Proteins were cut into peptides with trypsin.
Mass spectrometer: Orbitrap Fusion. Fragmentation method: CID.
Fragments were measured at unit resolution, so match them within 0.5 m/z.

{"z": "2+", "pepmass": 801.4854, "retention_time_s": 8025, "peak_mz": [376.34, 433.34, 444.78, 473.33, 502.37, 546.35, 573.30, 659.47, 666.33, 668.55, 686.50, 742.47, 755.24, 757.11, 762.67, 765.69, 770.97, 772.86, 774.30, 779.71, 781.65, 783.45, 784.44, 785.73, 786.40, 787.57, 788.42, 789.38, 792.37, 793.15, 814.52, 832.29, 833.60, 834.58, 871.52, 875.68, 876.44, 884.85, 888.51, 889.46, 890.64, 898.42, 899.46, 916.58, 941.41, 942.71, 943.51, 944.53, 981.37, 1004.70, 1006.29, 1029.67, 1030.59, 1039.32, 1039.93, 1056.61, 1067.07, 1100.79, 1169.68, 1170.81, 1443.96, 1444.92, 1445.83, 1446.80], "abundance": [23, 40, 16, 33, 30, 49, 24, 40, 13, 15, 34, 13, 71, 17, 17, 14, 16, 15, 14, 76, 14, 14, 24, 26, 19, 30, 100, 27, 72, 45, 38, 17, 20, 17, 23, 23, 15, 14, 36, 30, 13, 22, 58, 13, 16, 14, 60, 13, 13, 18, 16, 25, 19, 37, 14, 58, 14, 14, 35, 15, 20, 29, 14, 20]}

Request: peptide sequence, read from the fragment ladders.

Since the precursor at m/z 801.4854 has charge 2+, its neutral mass is 1600.956 Da.

y series, C-terminal residue first, counted from water plus a proton (19.018):
y1 376.34: +357.32 = K(+229.16)
y2 433.34: +57.00 = G
y3 546.35: +113.01 = L/I
y4 659.47: +113.12 = L/I
y5 788.42: +128.95 = E
y6 916.58: +128.16 = Q
y7 1029.67: +113.09 = L/I
y8 1100.79: +71.12 = A
The whole peptide (MH+) lies 501.17 above the last y ion, matching residues not identified by this step

For the b series, read from the N-terminus and start from a proton (1.007):
b? 502.37: +501.36 = residues not identified by this step
b? 573.30: +70.93 = A
b? 686.50: +113.20 = L/I
b? 814.52: +128.02 = Q
b? 943.51: +128.99 = E
b? 1056.61: +113.10 = L/I
b? 1169.68: +113.07 = L/I
Step from the final b ion to the whole peptide (MH+ - H2O): 414.27 = a mass that would fit G + K(+229.16)

Putting the steps together: {501.36}ALQELLGK[TMT6plex]. This is not a full sequence. L is written for L/I.

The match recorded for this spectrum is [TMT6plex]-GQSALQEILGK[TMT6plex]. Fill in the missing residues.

- [TMT6plex]-GQS: calculated 501.275, observed 501.36
Total: 1600.955 Da calculated, 1600.956 Da from the precursor.

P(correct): 99%
Identified fragments:
376.34	y1
433.34	y2
546.35	y3
659.47	y4
788.42	y5
916.58	y6
1029.67	y7
1100.79	y8
502.37	b3
573.30	b4
686.50	b5
814.52	b6
943.51	b7
1056.61	b8
1169.68	b9
792.37	p-H2O++
789.38	y5 13C
944.53	b7 13C
1030.59	y7 13C
1170.81	b9 13C